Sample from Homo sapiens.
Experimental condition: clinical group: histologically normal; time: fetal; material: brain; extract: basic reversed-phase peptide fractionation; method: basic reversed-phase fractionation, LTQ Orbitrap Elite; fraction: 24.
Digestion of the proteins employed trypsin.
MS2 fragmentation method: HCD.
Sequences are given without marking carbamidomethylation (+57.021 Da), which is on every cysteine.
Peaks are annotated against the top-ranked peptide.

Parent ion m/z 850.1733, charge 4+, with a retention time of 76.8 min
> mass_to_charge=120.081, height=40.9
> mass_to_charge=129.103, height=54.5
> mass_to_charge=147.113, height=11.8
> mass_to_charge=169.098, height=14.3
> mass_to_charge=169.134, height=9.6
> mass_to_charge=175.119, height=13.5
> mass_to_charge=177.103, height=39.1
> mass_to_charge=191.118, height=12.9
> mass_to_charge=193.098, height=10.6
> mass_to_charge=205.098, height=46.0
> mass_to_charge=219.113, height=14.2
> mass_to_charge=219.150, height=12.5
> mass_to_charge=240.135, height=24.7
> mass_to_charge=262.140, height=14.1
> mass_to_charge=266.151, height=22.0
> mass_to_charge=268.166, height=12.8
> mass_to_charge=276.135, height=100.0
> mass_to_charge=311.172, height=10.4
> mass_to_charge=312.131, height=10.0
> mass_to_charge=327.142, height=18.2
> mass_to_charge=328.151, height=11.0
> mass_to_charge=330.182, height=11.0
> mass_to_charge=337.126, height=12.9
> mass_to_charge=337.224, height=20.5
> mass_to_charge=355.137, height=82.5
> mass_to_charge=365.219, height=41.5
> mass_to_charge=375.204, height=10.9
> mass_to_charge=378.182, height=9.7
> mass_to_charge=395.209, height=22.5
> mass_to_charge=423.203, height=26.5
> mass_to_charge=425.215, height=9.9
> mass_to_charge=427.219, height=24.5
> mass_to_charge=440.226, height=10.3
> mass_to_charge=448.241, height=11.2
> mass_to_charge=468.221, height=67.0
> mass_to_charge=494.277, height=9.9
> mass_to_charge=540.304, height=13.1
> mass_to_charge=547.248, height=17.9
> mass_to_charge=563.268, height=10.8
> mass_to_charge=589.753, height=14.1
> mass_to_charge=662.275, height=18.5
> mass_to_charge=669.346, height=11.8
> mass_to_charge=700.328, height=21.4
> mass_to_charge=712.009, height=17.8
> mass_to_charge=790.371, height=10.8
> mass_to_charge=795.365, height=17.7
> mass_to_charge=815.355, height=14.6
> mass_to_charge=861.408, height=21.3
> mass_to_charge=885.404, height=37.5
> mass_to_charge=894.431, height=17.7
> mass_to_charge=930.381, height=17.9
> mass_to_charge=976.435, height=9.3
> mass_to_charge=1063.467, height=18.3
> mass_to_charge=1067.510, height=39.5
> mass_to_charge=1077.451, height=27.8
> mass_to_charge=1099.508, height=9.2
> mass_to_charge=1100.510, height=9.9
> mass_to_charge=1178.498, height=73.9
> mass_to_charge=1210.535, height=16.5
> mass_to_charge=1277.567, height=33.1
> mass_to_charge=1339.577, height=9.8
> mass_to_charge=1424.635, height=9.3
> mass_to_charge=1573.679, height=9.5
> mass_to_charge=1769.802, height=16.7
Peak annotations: 175.119 [y1] | 547.248 [y4] | 662.275 [y5] | 790.371 [y6] | 861.408 [y7] | 976.435 [y8] | 1063.467 [y9] | 1210.535 [y10] | 1339.577 [y11] | 1573.679 [y13] | 1769.802 [y15] | 885.404 [y15++] | 1067.510 [y19++] | 712.009 [y19+++] | 355.137 [b3] | 468.221 [b4] | 795.365 [b7] | 894.431 [b8] | 337.126 [b3-H2O] | 327.142 [a3] | 440.226 [a4] | 266.151 [int. PPA] | 268.166 [int. PAV] | 328.151 [int. PTE] | 365.219 [int. PPAV] | 427.219 [int. PTEV] | 540.304 [int. PTEVI] | 669.346 [int. PTEVIE] | 120.081 [F immonium]
Possible sequences: {"(carb)-SSHLPTEVIEKPPAVPVSFEFSDAKDENER": 0.99}
Mods: carbamylation on the N-terminus | Calculated monoisotopic mass: 3396.6474 Da | Precursor error: +4.9 ppm | Matched intensity: 47% | Backbone bonds with an ion: 16 of 29 | Protein match: Microtubule-associated protein 1B (MAP1B, P46821) | Order taken from the database: S1-H3, P5-E7, I9-K11, P12-V15, P16-V17, S18-F19, E27-E29